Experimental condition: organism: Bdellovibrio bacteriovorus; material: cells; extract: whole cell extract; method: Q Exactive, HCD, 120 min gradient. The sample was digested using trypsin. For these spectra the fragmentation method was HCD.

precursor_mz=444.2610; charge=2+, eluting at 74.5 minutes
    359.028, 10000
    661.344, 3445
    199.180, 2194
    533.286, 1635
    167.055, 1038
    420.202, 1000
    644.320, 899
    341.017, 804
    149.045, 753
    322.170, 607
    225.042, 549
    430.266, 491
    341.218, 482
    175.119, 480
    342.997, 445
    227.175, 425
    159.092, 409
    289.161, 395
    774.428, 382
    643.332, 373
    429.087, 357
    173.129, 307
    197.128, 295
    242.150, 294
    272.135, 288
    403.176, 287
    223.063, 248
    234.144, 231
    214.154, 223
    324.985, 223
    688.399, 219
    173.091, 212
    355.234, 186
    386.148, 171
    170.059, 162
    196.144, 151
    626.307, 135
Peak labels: 175.12 y1+ +R, 289.16 y2+ +N, 420.20 y3+ +M, 533.29 y4+ +I, 661.34 y5+ +Q, 774.43 y6+ +I, 227.18 b2+ +LI, 355.23 b3+ +Q, 272.14 y2-NH3+, 403.18 y3-NH3+, 644.32 y5-NH3+, 199.18 a2+
Likeliest peptide: LIQIMNR, probability 0.99
Modifications: none
Monoisotopic mass: 886.5059 Da
Precursor mass error: +1.8 ppm
Explained intensity: 38%
Bonds covered: 6 of 6
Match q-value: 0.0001
Organism: Bdellovibrio bacteriovorus